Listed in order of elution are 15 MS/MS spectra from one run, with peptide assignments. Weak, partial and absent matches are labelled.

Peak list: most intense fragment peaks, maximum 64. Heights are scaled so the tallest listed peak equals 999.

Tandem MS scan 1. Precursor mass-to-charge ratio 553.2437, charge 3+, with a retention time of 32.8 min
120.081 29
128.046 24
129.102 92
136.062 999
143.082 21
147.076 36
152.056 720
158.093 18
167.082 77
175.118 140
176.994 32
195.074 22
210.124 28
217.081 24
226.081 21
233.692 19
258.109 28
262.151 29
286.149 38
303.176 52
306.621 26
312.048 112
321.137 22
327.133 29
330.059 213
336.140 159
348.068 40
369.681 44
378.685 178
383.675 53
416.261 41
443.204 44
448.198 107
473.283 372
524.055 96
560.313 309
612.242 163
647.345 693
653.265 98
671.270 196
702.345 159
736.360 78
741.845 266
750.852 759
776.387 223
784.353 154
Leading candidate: S(+79.97)SGGREDLESSGLQR
Conf.: tentative
Other possibilities: SS(+79.97)GGREDLESSGLQR (tentative)
Source protein: Jupiter microtubule associated homolog 1 (JPT1, Q9UK76)
Peak identities under the best match:
y(6) 647.345
y(4) 473.283
y(5) 560.313
y(7) 776.387
b(7)-H3PO4 671.270
b(7)-H3PO4²⁺ 336.140
y(13)²⁺ 702.345
b(8)-H3PO4 784.353
y(1) 175.118
y(2) 303.176
y(3) 416.261
y(2)-NH3 286.149
y(1)-NH3 158.093

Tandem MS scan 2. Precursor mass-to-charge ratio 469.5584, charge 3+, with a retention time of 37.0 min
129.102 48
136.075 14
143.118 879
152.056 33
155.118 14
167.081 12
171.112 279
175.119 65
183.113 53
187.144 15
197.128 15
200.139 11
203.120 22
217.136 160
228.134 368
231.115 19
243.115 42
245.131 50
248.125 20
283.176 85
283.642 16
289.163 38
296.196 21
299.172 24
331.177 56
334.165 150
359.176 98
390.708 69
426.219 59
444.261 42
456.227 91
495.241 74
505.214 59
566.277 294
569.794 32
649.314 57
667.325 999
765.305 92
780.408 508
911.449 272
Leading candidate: AVAGVMITAS(+79.97)HNR
Conf.: confident
Calculated mass: 1405.6537 Da; Matched intensity: 90%; Source protein: Glucose 1,6-bisphosphate synthase (PGM2L1, Q6PCE3)
Peak identities:
y(6)-H3PO4 667.325
a(2) 143.118
y(7)-H3PO4 780.408
int VAG 228.134
y(5)-H3PO4 566.277
b(2) 171.112
y(8)-H3PO4 911.449
int MI-CO 217.136
y(6)-H3PO4²⁺ 334.165
int AGVM 359.176
y(6) 765.305
y(8)-H3PO4²⁺ 456.227
y(4)-H3PO4 495.241
y(7)-H3PO4²⁺ 390.708
y(1) 175.119
y(8)²⁺ 505.214
y(3) 426.219
int MI 245.131
y(2) 289.163
y(11)-H3PO4²⁺ 569.794
b(4) 299.172
int VM-CO 203.120
y(4)-H3PO4²⁺ 248.125
int VM 231.115
y(5)-H3PO4²⁺ 283.642

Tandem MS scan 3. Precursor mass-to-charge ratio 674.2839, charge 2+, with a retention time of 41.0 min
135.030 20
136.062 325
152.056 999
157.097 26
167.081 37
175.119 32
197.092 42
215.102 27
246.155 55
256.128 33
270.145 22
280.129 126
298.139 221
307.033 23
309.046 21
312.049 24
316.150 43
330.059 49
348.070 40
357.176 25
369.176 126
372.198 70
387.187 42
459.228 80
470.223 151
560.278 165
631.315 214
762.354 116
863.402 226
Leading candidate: (+42.01)-ATTATMATSGS(+79.97)AR
Conf.: fairly confident
Other possibilities: (+42.01)-ATTATMATS(+79.97)GSAR (doubtful)
Calculated mass: 1346.5537 Da; Matched intensity: 48%; Source protein: Eukaryotic initiation factor 4A-III (EIF4A3, P38919)
Peak identities under the best match:
y(9)-H3PO4 863.402
b(3)-H2O 298.139
y(7)-H3PO4 631.315
y(6)-H3PO4 560.278
b(5)-H2O 470.223
b(4)-H2O 369.176
y(8)-H3PO4 762.354
y(5)-H3PO4 459.228
y(4)-H3PO4 372.198
y(2) 246.155
b(3) 316.150
b(4) 387.187
b(2)-H2O 197.092
y(1) 175.119
b(2) 215.102

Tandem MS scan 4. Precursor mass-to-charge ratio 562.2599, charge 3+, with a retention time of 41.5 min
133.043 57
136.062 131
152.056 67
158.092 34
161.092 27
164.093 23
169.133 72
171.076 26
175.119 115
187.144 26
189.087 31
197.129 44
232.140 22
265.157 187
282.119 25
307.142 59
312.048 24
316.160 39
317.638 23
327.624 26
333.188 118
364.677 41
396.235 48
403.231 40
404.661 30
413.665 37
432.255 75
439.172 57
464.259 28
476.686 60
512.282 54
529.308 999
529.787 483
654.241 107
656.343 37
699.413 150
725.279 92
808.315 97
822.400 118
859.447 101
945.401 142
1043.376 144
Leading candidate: RGS(+79.97)LC(+57.02)ATC(+57.02)GLPVTGR
Conf.: confident
Calculated mass: 1683.7586 Da; Matched intensity: 69%; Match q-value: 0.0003; Source protein: Transforming growth factor beta-1-induced transcript 1 protein (TGFB1I1, O43294)
Peak identities:
y(5) 529.308
y(5)²⁺ 265.157
y(7) 699.413
b(9) 1043.376
b(9)-H3PO4 945.401
y(3) 333.188
y(1) 175.119
b(5) 654.241
y(8) 859.447
b(7)-H2O 808.315
b(6) 725.279
y(4) 432.255
int PV-CO 169.133
C(cam) immonium 133.043
y(5)-NH3 512.282
b(4)-H3PO4 396.235
int PV 197.129
b(7)-H3PO4²⁺ 364.677
y(3)-NH3 316.160
b(7)²⁺ 413.665
y(1)-NH3 158.092
b(7)-H2O²⁺ 404.661
b(5)²⁺ 327.624
y(2) 232.140

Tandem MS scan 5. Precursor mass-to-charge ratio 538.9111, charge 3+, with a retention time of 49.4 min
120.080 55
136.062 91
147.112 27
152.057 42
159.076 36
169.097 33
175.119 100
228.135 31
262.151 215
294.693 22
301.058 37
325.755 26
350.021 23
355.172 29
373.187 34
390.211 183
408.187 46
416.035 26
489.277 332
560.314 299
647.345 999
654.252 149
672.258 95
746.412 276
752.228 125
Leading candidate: MDS(+79.97)PSATVVSAVQSR
Conf.: leaning
Other possibilities: MDSPS(+79.97)ATVVSAVQSR (doubtful)
Source protein: Keratin, type II cytoskeletal 80 (KRT80, Q6KB66)
Peak identities under the best match:
y(6) 647.345
y(4) 489.277
y(5) 560.314
y(7) 746.412
y(2) 262.151
y(3) 390.211
b(7)-H2O 752.228
y(1) 175.119
b(7)-H3PO4 672.258
int SA 159.076
y(3)-NH3 373.187
int VQ 228.135

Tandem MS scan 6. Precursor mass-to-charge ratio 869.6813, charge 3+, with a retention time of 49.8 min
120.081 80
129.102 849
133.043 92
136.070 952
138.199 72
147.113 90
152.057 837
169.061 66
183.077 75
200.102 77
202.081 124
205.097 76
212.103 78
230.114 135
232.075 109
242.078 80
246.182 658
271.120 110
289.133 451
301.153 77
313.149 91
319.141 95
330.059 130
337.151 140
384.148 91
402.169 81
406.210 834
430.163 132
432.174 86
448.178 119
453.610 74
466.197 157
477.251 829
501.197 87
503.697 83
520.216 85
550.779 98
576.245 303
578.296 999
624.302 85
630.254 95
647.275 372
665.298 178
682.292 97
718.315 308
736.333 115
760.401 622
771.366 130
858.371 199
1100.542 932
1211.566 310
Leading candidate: GGSYTQAASSDSAQGS(+79.97)DVS(+79.97)LTAC(+57.02)KV
Conf.: leaning
Other possibilities: GGSYTQAASSDS(+79.97)AQGSDVS(+79.97)LTAC(+57.02)KV (doubtful)
Peak identities under the best match:
y(5) 578.296
y(3) 406.210
y(4) 477.251
y(2) 246.182
y(7)-H3PO4 760.401
int C(+57.02)K 289.133
b(7)-H2O 647.275
b(8)-H2O 718.315
b(6)-H2O 576.245
y(7) 858.371
b(7) 665.298
b(5) 466.197
int TQ 230.114
b(3) 202.081
b(5)-H2O 448.178
b(8) 736.333
int AC(+57.02) 232.075
C(cam) immonium 133.043
int TQ-H2O 212.103
int QA 200.102
int TQA 301.153

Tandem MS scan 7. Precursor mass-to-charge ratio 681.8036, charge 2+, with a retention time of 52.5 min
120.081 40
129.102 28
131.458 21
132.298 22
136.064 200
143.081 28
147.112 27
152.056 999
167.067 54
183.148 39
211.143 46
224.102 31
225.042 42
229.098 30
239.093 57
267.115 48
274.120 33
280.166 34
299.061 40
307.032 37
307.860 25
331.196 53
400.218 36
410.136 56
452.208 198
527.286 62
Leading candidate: AAMYDIISS(+79.97)PSK
Conf.: leaning
Other possibilities: AAMYDIIS(+79.97)SPSK (doubtful)
Source protein: Nipped-B-like protein (NIPBL, Q6KC79)
Peak identities under the best match:
y(3) 331.196
y(4)-H3PO4 400.218
b(3) 274.120
y(1)-H2O 129.102
b(2) 143.081
y(1) 147.112

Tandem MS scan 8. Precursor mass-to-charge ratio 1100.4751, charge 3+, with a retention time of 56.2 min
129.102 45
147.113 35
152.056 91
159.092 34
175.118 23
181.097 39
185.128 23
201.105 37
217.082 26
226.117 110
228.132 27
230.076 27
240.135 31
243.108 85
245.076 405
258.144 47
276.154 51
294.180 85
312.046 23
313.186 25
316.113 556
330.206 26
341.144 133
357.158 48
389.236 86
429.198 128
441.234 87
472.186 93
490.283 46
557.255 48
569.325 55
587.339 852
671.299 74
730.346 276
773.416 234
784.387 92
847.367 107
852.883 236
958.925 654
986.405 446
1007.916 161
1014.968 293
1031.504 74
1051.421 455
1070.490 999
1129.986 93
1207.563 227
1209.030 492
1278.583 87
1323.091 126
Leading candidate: DEALQNISADDLPDSAS(+79.97)QAAHPQDSAFSYR
Conf.: tentative
Other possibilities: DEALQNISADDLPDS(+79.97)ASQAAHPQDSAFSYR (tentative)
Source protein: GTPase-activating protein and VPS9 domain-containing protein 1 (GAPVD1, Q14C86)
Peak identities under the best match:
y(9) 1070.490
y(18)-H3PO4²⁺ 958.925
b(3) 316.113
b(2) 245.076
y(6) 730.346
y(16)-H3PO4²⁺ 852.883
y(18)²⁺ 1007.916
int PQD 341.144
b(4) 429.198
y(25)-H3PO4²⁺ 1323.091
int PQ 226.117
b(7) 784.387
y(11) 1278.583
int QN 243.108
b(6) 671.299
b(5) 557.255
int NI 228.132
a(2) 217.082
int ALQ 313.186
y(1) 175.118
int AL 185.128

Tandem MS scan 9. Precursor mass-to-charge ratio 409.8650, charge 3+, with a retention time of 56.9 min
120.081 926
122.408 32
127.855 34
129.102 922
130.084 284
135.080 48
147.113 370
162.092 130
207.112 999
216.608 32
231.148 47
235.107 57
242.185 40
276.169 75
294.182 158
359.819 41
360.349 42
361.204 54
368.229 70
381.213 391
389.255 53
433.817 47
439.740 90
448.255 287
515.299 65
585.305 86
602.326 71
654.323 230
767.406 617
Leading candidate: SFKLS(+79.97)GFSFK
Conf.: confident
Calculated mass: 1226.5737 Da; Matched intensity: 88%; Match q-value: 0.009; Source protein: Myristoylated alanine-rich C-kinase substrate (MARCKS, P29966)
Peak identities:
a(2) 207.112
F immonium 120.081
y(1)-H2O 129.102
y(7)-H3PO4 767.406
y(3) 381.213
y(1) 147.113
y(8)-H3PO4²⁺ 448.255
y(1)-NH3 130.084
y(6)-H3PO4 654.323
y(2) 294.182
y(5) 585.305
y(2)-H2O 276.169
b(6)-H3PO4 602.326
b(2) 235.107
int FKL 389.255
int KL 242.185

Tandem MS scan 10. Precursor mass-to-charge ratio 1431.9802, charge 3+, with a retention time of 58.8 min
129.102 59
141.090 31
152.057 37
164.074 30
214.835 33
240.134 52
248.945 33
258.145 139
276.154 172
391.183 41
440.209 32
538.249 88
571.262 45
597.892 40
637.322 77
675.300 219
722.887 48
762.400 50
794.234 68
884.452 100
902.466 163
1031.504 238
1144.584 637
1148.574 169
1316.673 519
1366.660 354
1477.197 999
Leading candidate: LS(+79.97)AEYEKVELPSEEQVSGSQGPS(+79.97)EEKPAPLATEVFDEK
Conf.: doubtful
Other possibilities: LS(+79.97)AEYEKVELPSEEQVSGS(+79.97)QGPSEEKPAPLATEVFDEK (doubtful); LS(+79.97)AEYEKVELPSEEQVS(+79.97)GSQGPSEEKPAPLATEVFDEK (doubtful); LS(+79.97)AEYEKVELPS(+79.97)EEQVSGSQGPSEEKPAPLATEVFDEK (doubtful)
Source protein: A-kinase anchor protein 12 (AKAP12, Q02952)
Peak identities under the best match:
b(10)-H3PO4 1144.584
y(12) 1316.673
b(9)-H3PO4 1031.504
b(6)-H3PO4 675.300
y(2) 276.154
y(10) 1148.574
b(8)-H3PO4 902.466
y(2)-H2O 258.145
y(4) 538.249
y(5) 637.322
y(1)-H2O 129.102
y(13)²⁺ 722.887
y(3) 391.183

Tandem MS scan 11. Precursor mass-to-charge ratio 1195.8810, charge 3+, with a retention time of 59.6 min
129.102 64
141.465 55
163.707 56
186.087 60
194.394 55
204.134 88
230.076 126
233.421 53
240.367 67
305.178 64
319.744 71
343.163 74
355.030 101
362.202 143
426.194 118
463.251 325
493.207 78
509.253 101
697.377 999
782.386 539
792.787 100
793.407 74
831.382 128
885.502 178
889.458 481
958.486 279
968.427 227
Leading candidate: GISEDSHLESLQDVGQSAAPTFM(+15.99)IS(+79.97)PETVTGTGK
Conf.: tentative
Peak identities:
y(15)-H3PO4²⁺ 782.386
y(9) 889.458
y(5) 463.251
y(10)-H3PO4 958.486
b(9) 968.427
y(4) 362.202
y(15)²⁺ 831.382
y(2) 204.134
int PTFM(+15.99) 493.207
y(1)-H2O 129.102
y(3) 305.178
int GQ 186.087

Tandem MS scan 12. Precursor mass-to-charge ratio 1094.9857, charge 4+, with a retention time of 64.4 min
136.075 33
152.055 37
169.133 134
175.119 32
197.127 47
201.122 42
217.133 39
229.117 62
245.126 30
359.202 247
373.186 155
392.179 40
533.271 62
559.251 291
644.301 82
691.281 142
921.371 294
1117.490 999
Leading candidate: VEYTPYEEGLHSVDVTYDGSPVPSS(+79.97)PFQVPVTEGC(+57.02)DPSR
Conf.: doubtful
Other possibilities: VEYTPYEEGLHSVDVTYDGS(+79.97)PVPSSPFQVPVTEGC(+57.02)DPSR (doubtful); VEYT(+79.97)PYEEGLHSVDVTYDGSPVPSSPFQVPVTEGC(+57.02)DPSR (doubtful)
Peak identities under the best match:
y(10) 1117.490
y(8) 921.371
y(10)²⁺ 559.251
y(3) 359.202
int PFQ 373.186
y(6) 691.281
int PV-CO 169.133
b(2) 229.117
int PV 197.127
a(2) 201.122
b(3) 392.179
Y immonium 136.075
y(1) 175.119
y(2)-NH3 245.126

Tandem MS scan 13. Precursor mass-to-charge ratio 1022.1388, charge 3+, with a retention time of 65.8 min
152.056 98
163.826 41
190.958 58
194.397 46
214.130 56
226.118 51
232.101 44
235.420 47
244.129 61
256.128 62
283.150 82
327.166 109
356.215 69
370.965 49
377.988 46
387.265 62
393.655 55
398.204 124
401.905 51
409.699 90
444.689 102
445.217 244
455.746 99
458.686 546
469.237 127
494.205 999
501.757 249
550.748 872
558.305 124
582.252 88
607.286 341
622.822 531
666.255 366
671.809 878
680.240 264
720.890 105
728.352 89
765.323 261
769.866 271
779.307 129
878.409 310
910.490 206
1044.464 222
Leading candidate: RGSS(+79.97)PDVHALLEITEESDAVLVDKSDSD
Conf.: tentative
Other possibilities: RGS(+79.97)SPDVHALLEITEESDAVLVDKSDSD (doubtful)
Source protein: Caveolae-associated protein 1 (CAVIN1, Q6NZI2)
Peak identities under the best match:
b(9)²⁺ 494.205
b(12)²⁺ 671.809
b(10)²⁺ 550.748
b(8)²⁺ 458.686
b(12)-H3PO4²⁺ 622.822
y(6) 666.255
b(11)²⁺ 607.286
y(8) 878.409
b(14)-H2O²⁺ 769.866
b(6) 680.240
y(7) 765.323
b(10)-H3PO4²⁺ 501.757
b(9)-H3PO4²⁺ 445.217
b(19)²⁺ 1044.464
b(7) 779.307
b(11)-H3PO4²⁺ 558.305
b(8)-H3PO4²⁺ 409.699
b(13)²⁺ 728.352
b(3)-H2O 283.150
int LLE 356.215
int DK 244.129
b(2) 214.130

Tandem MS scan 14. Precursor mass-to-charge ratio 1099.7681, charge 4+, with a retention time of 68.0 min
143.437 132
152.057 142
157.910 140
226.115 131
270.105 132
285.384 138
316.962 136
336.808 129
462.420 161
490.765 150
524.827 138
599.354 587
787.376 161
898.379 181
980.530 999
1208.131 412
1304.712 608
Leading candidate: S(+79.97)PGVEWEMPLATDSPTSDPTEVVNGISSQPQVPFHPNLQK
Conf.: doubtful
Other possibilities: SPGVEWEMPLATDS(+79.97)PTSDPTEVVNGISSQPQVPFHPNLQK (doubtful)
Peak identities under the best match:
y(8) 980.530
y(11) 1304.712
y(5) 599.354
b(8)-H3PO4 898.379
y(8)²⁺ 490.765

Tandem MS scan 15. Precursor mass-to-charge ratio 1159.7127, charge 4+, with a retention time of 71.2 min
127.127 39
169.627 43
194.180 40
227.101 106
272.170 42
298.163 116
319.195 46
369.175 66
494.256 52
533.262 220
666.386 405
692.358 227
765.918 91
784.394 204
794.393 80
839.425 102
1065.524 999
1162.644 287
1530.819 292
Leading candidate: no confident match

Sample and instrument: In terms of species, the sample is from Homo sapiens. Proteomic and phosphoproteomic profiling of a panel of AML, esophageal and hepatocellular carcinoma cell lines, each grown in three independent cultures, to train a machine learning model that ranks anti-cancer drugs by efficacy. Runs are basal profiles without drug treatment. The sample: material: cancer cell line. Protease used: trypsin. The instrument in this experiment was Q Exactive Plus.